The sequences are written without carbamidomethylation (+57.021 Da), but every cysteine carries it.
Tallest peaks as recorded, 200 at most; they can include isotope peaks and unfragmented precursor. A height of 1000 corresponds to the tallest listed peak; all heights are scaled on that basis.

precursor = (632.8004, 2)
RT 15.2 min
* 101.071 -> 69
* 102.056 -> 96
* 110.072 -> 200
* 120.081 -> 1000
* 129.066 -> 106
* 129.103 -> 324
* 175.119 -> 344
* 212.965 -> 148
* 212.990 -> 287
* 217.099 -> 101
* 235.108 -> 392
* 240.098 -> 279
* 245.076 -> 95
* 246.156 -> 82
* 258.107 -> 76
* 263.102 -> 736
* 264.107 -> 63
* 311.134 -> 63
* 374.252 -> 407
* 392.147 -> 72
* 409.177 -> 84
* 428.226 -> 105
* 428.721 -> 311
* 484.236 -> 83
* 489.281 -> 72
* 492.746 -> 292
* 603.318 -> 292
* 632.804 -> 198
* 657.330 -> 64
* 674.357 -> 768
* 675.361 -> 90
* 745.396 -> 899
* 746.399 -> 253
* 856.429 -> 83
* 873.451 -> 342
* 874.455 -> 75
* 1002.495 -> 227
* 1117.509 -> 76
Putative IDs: {"FDEQAANDKAR": "99%"}
Elemental formula: C52H81N17O20 | Calculated monoisotopic mass: 1263.5844 Da | Precursor error: +1.5 ppm | Matched intensity: 83% | Bonds covered: 10 of 10 | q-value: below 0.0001 | Stretches of unproven order: none
Explained peaks: 101.071 is imm. Q, 102.056 is imm. E, 120.081 is imm. F, 175.119 is y1, 235.108 is a2, 240.098 is internal EQ-H2O, 245.076 is internal DE, 246.156 is y2, 258.107 is internal EQ, 263.102 is b2, 264.107 is b2 isotope, 374.252 is y3, 392.147 is b3, 428.226 is y8-H2O++, 428.721 is y8-NH3++, 489.281 is y4, 492.746 is y9-H2O++, 603.318 is y5, 657.330 is y6-NH3, 674.357 is y6, 675.361 is y6 isotope, 745.396 is y7, 746.399 is y7 isotope, 856.429 is y8-NH3, 873.451 is y8, 874.455 is y8 isotope, 1002.495 is y9, 1117.509 is y10

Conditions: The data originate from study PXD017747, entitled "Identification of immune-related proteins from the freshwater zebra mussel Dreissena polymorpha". The sample was obtained from Dreissena polymorpha. The protease used was trypsin. Instrument | Q Exactive HF.